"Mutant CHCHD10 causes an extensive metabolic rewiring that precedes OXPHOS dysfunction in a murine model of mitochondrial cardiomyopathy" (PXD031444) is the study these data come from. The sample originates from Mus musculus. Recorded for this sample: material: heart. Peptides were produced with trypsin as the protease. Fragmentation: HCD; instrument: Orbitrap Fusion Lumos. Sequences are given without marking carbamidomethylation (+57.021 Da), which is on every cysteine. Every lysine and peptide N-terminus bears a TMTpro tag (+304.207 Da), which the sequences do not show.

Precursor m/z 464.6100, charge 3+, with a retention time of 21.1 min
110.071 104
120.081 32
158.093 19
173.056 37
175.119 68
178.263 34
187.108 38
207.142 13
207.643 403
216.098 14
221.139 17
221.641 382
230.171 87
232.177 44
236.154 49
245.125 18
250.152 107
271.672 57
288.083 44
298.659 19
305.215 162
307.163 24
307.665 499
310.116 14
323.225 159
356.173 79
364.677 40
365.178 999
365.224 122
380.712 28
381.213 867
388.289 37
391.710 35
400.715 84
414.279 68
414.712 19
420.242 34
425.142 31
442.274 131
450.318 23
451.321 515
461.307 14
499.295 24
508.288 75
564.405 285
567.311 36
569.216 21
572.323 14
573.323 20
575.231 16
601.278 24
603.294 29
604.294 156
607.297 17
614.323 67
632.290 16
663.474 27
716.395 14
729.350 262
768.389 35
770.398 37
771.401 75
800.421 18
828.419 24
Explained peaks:
mz,ion
365.178,b4 2+
451.321,y1
307.665,b3 2+
221.641,b1 2+
564.405,y2
729.350,b4
305.215,whole tag
442.274,b1
250.152,b2 2+
110.071,Imm-H
356.173,b4-H2O 2+
414.279,a1
614.323,b3
288.083,internal-GDD
173.056,internal-GD
663.474,y3
499.295,b2
828.419,b5
414.712,b5 2+
298.659,b3-H2O 2+
800.421,a5
Top candidate: HGDDVLK (confident)
Mods: only the fixed ones
Elemental formula: C49[13C]14H104N12[15N]4O18
Calculated mass: 1390.8066 Da
Intensity explained: 56%
Backbone bonds with an ion: 6 of 6
Protein match: Obscurin (Obscn, A2AAJ9)
Residues: 3651-3657
Neutral mass: 1390.808 Da